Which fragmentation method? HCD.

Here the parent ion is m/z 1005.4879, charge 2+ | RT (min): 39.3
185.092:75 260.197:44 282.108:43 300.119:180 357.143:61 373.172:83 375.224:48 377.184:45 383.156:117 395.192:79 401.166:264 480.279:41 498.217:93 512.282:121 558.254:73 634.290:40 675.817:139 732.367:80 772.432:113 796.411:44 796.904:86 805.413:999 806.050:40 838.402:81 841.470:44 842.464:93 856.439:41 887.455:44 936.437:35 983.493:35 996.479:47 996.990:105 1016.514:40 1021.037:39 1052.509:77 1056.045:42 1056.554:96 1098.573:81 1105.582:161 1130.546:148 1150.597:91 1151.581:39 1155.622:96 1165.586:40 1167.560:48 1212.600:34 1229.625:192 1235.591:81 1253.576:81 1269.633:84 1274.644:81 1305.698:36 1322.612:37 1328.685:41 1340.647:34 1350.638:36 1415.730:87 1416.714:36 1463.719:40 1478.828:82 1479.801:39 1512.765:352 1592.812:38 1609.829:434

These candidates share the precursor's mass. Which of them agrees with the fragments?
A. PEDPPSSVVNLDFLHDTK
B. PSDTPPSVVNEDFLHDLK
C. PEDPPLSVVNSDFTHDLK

B - PSDTPPSVVNEDFLHDLK. The counts of b and y ions that match are 0 for A, 17 for B and 4 for C.

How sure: 90%
Ions assigned: 805.41 is y14++, 1609.83 is y14, 1512.77 is y13, 401.17 is b4, 1229.63 is y10, 300.12 is b3, 1130.55 is y9, 512.28 is y4, 383.16 is b4-H2O, 772.43 is y6, 996.99 is precursor-NH3++, 498.22 is b5, 1415.73 is y12, 796.90 is y14-NH3++, 373.17 is a4, 185.09 is b2, 375.22 is y3, 996.48 is precursor-H2O++, 260.20 is y2, 887.46 is y7, 796.41 is y14-H2O++, 282.11 is b3-H2O, 1328.69 is y11, 480.28 is internal-PPSVV, 1016.51 is y8, 1592.81 is y14-NH3, 1212.60 is y10-NH3